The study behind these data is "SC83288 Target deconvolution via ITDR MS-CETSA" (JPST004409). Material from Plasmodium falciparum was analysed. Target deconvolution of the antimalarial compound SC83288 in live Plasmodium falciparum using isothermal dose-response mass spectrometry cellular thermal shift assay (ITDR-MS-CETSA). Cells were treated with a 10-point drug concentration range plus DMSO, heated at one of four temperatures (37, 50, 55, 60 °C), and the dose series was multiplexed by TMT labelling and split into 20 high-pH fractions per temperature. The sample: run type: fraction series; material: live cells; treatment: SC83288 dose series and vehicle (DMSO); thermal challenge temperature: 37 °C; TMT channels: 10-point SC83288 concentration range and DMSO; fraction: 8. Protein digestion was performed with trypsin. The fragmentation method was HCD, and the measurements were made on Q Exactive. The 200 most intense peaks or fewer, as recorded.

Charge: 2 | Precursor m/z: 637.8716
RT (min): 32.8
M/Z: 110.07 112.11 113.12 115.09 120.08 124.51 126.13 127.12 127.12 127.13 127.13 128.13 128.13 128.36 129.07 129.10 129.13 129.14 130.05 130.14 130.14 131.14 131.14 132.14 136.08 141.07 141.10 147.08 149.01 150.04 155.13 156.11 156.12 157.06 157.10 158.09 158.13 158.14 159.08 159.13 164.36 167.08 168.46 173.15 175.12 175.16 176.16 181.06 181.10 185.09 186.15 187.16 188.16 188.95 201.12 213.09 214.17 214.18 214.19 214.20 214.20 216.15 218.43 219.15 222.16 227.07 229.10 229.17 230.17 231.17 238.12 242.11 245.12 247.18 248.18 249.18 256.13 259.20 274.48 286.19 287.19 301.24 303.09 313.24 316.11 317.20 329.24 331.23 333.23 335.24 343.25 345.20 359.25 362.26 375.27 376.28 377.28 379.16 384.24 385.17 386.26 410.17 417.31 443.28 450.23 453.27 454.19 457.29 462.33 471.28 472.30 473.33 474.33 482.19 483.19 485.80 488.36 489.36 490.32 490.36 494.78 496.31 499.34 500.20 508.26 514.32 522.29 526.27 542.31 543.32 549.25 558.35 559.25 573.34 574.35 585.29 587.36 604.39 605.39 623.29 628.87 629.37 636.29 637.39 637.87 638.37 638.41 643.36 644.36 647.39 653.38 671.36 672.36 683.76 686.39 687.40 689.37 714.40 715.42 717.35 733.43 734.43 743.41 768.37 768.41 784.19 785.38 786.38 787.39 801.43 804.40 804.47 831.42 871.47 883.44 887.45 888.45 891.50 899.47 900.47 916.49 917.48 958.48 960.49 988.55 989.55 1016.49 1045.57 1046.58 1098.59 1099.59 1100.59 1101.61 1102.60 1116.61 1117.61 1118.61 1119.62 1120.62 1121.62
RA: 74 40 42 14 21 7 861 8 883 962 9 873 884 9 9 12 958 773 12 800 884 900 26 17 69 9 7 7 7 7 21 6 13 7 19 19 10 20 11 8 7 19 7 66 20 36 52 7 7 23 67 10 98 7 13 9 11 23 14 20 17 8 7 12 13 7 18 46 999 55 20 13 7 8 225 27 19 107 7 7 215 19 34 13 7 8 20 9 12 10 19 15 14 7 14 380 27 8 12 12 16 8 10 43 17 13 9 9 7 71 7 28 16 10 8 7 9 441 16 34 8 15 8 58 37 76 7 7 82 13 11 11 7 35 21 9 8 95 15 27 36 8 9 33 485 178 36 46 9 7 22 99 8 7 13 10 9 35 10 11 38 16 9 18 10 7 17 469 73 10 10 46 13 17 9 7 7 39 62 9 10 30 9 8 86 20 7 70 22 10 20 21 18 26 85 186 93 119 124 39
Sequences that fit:
1. [+229.1629]-GPSAEDIK[+229.1629] (prob. 99%)
Elemental formula: C50[13C]8H97N11[15N]2O18; Calculated monoisotopic mass: 1273.7284 Da; Matched intensity: 81%; Bond coverage: 7 of 7; Species: Plasmodium falciparum; Order not fixed by the main ion series: none
Assigned peaks: y1 at 376.28, y2 at 489.36, y3 at 604.39, y4 at 733.43, y5 at 804.47, y6 at 891.50, y7 at 988.55, y7(2+) at 494.78, b1 at 287.19, b2 at 384.24, b3 at 471.28, b4 at 542.31, b5 at 671.36, b6 at 786.38, b7 at 899.47, y1-NH3 at 359.25, y3-NH3 at 587.36, y4-H2O at 715.42, b3-H2O at 453.27, b6-H2O at 768.37, a1 at 259.20, a3 at 443.28, a4 at 514.32, a5 at 643.36, a7 at 871.47, prec-H2O(2+) at 628.87, prec(2+) at 637.87, int PSA-H2O at 238.12, int PSA at 256.13, int AED at 316.11, int PSAE at 385.17, int PSAED at 500.20, tag ion at 230.17, reporter at 126.13, reporter at 127.12, reporter at 127.12, reporter at 127.13, reporter at 127.13, reporter at 128.13, reporter at 128.13, reporter at 129.13, reporter at 129.14, reporter at 130.14, reporter at 130.14, reporter at 131.14, reporter at 131.14, reporter 13C at 132.14, tag ion 13C at 231.17, y1 13C at 377.28, y2 13C at 490.36, b4 13C at 543.32, y3 13C at 605.39, prec-H2O(2+) 13C at 629.37, prec(2+) 13C at 638.37, a5 13C at 644.36, b5 13C at 672.36, y4 13C at 734.43, b6 13C at 787.39, b7 13C at 900.47, y7 13C at 989.55